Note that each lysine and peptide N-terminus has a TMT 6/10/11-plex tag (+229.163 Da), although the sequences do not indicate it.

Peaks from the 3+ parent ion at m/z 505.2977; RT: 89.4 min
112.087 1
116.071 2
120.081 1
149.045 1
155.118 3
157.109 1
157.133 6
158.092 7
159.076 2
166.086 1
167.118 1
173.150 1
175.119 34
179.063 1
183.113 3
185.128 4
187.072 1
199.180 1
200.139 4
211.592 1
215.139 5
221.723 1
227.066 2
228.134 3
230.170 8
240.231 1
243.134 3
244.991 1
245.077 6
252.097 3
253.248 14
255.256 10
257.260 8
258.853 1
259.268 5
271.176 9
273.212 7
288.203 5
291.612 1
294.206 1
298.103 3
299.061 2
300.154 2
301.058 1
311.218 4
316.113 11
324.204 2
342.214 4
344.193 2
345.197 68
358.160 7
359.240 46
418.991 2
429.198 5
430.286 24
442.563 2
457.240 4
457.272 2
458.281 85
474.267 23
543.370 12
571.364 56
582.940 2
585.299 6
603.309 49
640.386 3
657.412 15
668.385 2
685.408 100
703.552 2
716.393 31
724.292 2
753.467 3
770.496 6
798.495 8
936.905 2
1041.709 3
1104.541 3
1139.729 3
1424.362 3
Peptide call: DLINILEDAIR (0.99)
PTMs: only the fixed ones
Calculated mass: 1512.8714 Da
Precursor error: -0.1 ppm
Cleavages seen: 10 of 10
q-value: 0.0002
Observed mass: 1512.871 Da
Peaks accounted for: 112.087 immonium R-17, 157.109 y1-18, 157.133 internal-AI-28, 158.092 y1-17, 159.076 internal-DA-28, 175.119 y1, 185.128 internal-AI, 187.072 internal-DA, 200.139 internal-IN-28, 215.139 internal-LE-28, 227.066 internal-ED-18, 228.134 internal-IN, 230.170 intact tag, 243.134 internal-LE, 245.077 internal-ED, 271.176 y2-17, 288.203 y2, 298.103 internal-EDA-18, 300.154 internal-DAI, 316.113 internal-EDA, 342.214 y3-17, 345.197 b1, 358.160 internal-LED, 359.240 y3, 429.198 internal-LEDA, 430.286 a2, 457.240 y4-17, 458.281 b2, 474.267 y4, 543.370 a3, 571.364 b3, 585.299 y5-18, 603.309 y5, 657.412 a4, 668.385 b4-17, 685.408 b4, 716.393 y6, 770.496 a5, 798.495 b5

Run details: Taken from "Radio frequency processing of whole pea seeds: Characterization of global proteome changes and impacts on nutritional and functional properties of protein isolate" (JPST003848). The material is from Lathyrus oleraceus subsp. oleraceus. Sample conditions: material: seed protein isolate. Cleavage enzyme: trypsin. Spectra were acquired on Q Exactive.